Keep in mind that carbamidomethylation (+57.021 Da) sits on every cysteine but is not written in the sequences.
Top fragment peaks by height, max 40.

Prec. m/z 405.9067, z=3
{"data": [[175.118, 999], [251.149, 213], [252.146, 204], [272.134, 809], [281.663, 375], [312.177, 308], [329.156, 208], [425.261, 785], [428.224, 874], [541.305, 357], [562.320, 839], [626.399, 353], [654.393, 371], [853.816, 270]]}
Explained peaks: 175.118 y1 +R; 312.177 y2 +H; 425.261 y3 +I; 562.320 y4 +H; 281.663 y4^2; 272.134 b2 +RN[Deamidated]; 329.156 b3 +G; 428.224 b4 +V; 541.305 b5 +L; 654.393 b6 +L; 626.399 a6; 251.149 int. LH
Hits:
- RN[Deamidated]GVLLHIHR (confidence 0.99)
PTMs: deamidation on N2
Theoretical neutral mass: 1214.6996 Da
Mass error: -1.1 ppm
Share of listed intensity explained: 93%
Cleavages seen: 8 of 9
Measured neutral mass: 1214.698 Da
Order not fixed by the main ion series: R1-N2

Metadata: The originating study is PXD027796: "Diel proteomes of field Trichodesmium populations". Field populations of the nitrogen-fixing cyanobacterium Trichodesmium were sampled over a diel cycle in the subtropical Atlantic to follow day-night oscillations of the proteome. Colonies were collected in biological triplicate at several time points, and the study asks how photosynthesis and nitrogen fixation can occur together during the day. Proteins were proteolysed with trypsin. The experiment used Q Exactive HF as its mass spectrometer.